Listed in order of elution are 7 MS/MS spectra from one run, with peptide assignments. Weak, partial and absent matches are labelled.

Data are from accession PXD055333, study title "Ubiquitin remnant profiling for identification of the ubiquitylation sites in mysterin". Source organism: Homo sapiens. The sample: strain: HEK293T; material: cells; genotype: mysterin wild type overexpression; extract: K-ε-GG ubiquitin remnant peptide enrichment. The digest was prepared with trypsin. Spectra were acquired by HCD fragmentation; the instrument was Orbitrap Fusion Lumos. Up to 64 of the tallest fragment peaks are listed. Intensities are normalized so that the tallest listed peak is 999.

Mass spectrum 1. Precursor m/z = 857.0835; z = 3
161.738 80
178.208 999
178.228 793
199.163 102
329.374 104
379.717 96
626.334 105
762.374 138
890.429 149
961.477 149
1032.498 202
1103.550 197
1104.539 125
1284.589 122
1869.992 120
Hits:
1. EAGGGGVGGPGAK[GG]SAAQAAAQTNSNAAGK - 0.60
Peak identities:
762.374,y8
890.429,y9
961.477,y10
1032.498,y11
1103.550,y12

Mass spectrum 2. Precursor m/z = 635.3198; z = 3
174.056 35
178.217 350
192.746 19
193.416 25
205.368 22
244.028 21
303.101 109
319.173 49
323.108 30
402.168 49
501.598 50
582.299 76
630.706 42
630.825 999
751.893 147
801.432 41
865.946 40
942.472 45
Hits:
1. [Acetyl]-MEVK[GG]PPPGRPQPDSGR - 0.90
Modified residues: acetylation on the N-terminus and a diglycine remnant of ubiquitin on K4
Formula: C80H130N26O26S
Intensity explained: 74%
Source protein: Heterogeneous nuclear ribonucleoprotein A3 (HNRNPA3, P51991)
Position in protein: 1-16
Peak identities:
174.056,b1
303.101,b2
319.173,y3
402.168,b3
501.598,y13+++
582.299,y11++
630.825,y12++
751.893,y13++
801.432,y14++
865.946,y15++

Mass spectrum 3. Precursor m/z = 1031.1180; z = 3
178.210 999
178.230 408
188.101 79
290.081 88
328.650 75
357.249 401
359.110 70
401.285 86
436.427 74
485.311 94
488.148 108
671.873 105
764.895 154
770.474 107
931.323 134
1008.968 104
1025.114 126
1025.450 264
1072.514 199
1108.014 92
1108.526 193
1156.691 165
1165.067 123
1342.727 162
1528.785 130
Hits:
1. QSC[Carbamidomethyl]EEENAGAEDQDGEGEGSK[GG]TALQPLK - 0.90
Modified residues: carbamidomethylation on C3 and a diglycine remnant of ubiquitin on K21
Formula: C122H195N37O55S
Intensity explained: 56%
Source protein: CD276 antigen (CD276, Q5ZPR3)
Position in protein: 494-521
Peak identities:
188.101,a2
290.081,int(C[Carbamidomethyl]E)
357.249,y3
485.311,y4
488.148,b4-NH3
671.873,y12++
764.895,y14++
770.474,y7
931.323,b8-NH3
1025.114,parent-H2O+++
1025.450,parent-NH3+++
1072.514,y20++
1108.014,y21++
1156.691,y10
1165.067,y22++
1342.727,y12
1528.785,y14

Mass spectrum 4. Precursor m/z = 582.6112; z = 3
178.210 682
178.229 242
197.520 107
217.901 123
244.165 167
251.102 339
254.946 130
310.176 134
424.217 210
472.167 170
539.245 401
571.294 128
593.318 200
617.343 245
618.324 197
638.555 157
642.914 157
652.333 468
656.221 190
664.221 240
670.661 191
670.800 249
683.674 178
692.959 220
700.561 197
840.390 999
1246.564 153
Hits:
1. ASVK[GG]NYEGMIDNYK - 0.90
Modified residues: a diglycine remnant of ubiquitin on K4
Formula: C75H116N20O26S
Intensity explained: 34%
Source protein: Outer dense fiber protein 2 (ODF2, Q5BJF6)
Position in protein: 534-547
Peak identities:
310.176,y2
424.217,y3
539.245,y4
652.333,y5
840.390,y7
1246.564,y10

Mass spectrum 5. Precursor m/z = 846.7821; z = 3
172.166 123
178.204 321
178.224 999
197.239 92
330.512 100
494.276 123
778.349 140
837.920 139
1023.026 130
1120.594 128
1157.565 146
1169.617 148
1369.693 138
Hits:
1. VGSHITGGDIYGIVSENSLIK[GG]HK - 0.55
Peak identities:
494.276,b5
1023.026,y18++
1157.565,b12
1169.617,y9
1369.693,b14

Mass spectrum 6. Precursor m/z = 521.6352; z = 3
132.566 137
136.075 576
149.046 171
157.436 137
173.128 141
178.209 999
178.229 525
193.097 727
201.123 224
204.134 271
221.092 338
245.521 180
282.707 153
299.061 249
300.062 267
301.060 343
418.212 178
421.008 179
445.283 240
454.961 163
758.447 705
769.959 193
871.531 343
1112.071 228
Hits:
1. GYSLASLLAK[GG]VAAGK - 0.85
Modified residues: a diglycine remnant of ubiquitin on K10
Formula: C70H119N19O21
Intensity explained: 46%
Source protein: Dual E2 ubiquitin-conjugating enzyme/E3 ubiquitin-protein ligase BIRC6 (BIRC6, Q9NR09)
Position in protein: 1256-1270
Peak identities:
136.075,Y immonium
173.128,int(SL-CO)
193.097,a2
201.123,int(SL)
204.134,y2
221.092,b2
445.283,y5
758.447,y7
871.531,y8

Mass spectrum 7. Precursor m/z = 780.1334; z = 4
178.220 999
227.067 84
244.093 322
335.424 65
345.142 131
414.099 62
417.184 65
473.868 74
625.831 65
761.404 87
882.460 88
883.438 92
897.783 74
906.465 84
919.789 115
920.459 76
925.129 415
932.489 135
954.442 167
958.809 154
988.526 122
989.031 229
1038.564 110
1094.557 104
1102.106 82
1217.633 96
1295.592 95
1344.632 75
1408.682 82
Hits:
1. DQTPDENDQVIVK[GG]IIGHFYASQMAQR - 0.90
Modified residues: a diglycine remnant of ubiquitin on K13
Formula: C134H209N39O45S
Intensity explained: 45%
Source protein: Insulin-like growth factor 2 mRNA-binding protein 1 (IGF2BP1, Q9NZI8)
Position in protein: 526-551
Peak identities:
227.067,b2-NH3
244.093,b2
345.142,b3
882.460,y14++
925.129,y23+++
954.442,y8
958.809,y24+++
988.526,y16++
989.031,y16++ M+1
1102.106,y18++
1295.592,y11
1408.682,y12